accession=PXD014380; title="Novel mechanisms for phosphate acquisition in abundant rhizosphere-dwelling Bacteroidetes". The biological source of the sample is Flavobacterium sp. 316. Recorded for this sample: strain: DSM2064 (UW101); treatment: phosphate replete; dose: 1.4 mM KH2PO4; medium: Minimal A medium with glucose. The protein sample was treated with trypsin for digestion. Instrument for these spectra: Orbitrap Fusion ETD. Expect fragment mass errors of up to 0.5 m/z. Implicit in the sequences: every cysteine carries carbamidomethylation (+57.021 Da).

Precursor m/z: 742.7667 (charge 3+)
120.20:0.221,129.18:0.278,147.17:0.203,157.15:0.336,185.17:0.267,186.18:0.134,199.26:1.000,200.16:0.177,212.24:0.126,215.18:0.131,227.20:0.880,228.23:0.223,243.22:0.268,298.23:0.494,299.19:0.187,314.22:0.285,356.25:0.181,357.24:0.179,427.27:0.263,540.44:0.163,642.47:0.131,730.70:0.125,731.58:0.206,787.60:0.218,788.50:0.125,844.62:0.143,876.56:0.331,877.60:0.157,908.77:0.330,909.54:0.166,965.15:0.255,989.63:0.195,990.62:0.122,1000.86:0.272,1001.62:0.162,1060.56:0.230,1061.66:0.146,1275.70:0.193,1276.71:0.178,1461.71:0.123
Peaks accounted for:
mz,ion
147.17,y1
357.24,y3
642.47,y5
876.56,y7
989.63,y8
1060.56,y9
1275.70,y11
787.60,y14(2+)
908.77,y16(2+)
965.15,y17(2+)
1000.86,y18(2+)
227.20,b2
298.23,b3
540.44,b5
129.18,y1-H2O
243.22,y2-NH3
199.26,a2
877.60,y7 isotope
990.62,y8 isotope
1061.66,y9 isotope
1276.71,y11 isotope
Leading candidate: ILAIELLNASQAIAYREPLK (0.99)
PTMs: none; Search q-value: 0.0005; Measured neutral mass: 2225.278 Da